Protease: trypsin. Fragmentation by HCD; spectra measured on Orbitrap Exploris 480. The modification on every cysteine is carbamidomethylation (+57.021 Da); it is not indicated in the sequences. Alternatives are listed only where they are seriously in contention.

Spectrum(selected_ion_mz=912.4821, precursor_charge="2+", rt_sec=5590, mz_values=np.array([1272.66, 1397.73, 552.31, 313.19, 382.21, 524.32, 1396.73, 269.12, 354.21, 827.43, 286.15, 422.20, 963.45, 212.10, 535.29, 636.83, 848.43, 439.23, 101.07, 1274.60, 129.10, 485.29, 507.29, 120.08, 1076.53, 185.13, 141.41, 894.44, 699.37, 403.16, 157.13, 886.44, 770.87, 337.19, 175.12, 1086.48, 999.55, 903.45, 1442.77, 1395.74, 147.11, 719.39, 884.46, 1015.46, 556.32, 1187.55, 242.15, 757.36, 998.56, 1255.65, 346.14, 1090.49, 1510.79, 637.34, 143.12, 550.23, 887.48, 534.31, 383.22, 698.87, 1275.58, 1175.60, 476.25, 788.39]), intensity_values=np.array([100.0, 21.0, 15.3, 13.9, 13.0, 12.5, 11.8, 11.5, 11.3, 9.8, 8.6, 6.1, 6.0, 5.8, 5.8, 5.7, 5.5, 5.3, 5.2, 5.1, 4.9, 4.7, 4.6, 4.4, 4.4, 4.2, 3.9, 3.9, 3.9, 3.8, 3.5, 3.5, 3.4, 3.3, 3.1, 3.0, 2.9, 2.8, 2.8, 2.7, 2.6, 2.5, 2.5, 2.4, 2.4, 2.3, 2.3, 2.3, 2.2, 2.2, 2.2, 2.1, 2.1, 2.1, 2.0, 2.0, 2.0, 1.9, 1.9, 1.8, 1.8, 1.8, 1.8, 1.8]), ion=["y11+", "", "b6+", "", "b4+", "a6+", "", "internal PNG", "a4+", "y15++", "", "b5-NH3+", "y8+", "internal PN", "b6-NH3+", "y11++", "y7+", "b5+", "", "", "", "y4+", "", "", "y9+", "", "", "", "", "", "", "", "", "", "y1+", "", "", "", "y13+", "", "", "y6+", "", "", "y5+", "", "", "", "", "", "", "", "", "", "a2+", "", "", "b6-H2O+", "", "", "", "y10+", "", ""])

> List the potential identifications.
GLPNGIPVIDEYAPVNR, probability 99%

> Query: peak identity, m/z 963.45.
The ion observed at m/z 963.45 is y8+. It represents the last 8 residues (DEYAPVNR), charge 1+.

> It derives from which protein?
Carboxylesterase NlhH (nlhH, A0A6N2X1K3, Bacteroides intestinalis), residues 181 to 197; the same sequence is also encoded elsewhere (other genes: 4).

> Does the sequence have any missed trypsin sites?
None present.